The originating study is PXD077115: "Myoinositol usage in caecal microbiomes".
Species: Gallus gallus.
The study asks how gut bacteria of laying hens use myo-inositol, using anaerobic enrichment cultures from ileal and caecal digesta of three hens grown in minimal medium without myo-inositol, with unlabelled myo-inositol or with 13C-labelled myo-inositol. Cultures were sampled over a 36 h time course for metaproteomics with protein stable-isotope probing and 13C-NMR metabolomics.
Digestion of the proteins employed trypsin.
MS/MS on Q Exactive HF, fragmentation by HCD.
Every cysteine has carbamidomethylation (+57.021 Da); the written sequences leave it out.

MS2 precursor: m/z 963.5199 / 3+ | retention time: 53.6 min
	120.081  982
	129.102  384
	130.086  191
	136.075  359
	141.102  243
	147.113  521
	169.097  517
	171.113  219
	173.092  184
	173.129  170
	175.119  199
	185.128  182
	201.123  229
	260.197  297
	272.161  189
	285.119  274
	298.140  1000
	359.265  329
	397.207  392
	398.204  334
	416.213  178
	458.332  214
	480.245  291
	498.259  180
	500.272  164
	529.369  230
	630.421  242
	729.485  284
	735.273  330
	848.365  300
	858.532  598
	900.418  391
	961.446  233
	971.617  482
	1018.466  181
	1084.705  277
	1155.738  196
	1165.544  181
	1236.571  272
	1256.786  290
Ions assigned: y1 +K (147.113); y2 +L (260.197); y3 +V (359.265); y4 +V (458.332); y5 +A (529.369); y6 +T (630.421); y7 +V (729.485); y8 +E (858.532); y9 +L (971.617); y10 +L (1084.705); y11 +A (1155.738); y12 +T (1256.786); b7 (735.273); b8 +I (848.365); b9 +I (961.446); b10 +G (1018.466); b11 +F (1165.544); b12 +A (1236.571); y1-H2O (129.102); y1-NH3 (130.086); internal AP-CO (141.102); internal AP (169.097); internal IG (171.113); internal TA (173.092); internal VT-CO (173.129); internal AI (185.128); internal VT (201.123); internal VTA (272.161); internal PAE (298.140); internal PAEV (397.207); internal PAEVT (498.259); imm(F) (120.081)
Candidate: AMQDAM(+15.99)AIIGFAPAEVTALLEVTAVVLK
How sure: favoured
Next best: AM(+15.99)QDAMAIIGFAPAEVTALLEVTAVVLK (outside chance)
The fragments leave the site open.
Protein match: Unconventional myosin-Ia (MYO1A, P47807)
Position in protein: 249-276
Species: Gallus gallus
Measured neutral mass: 2887.538 Da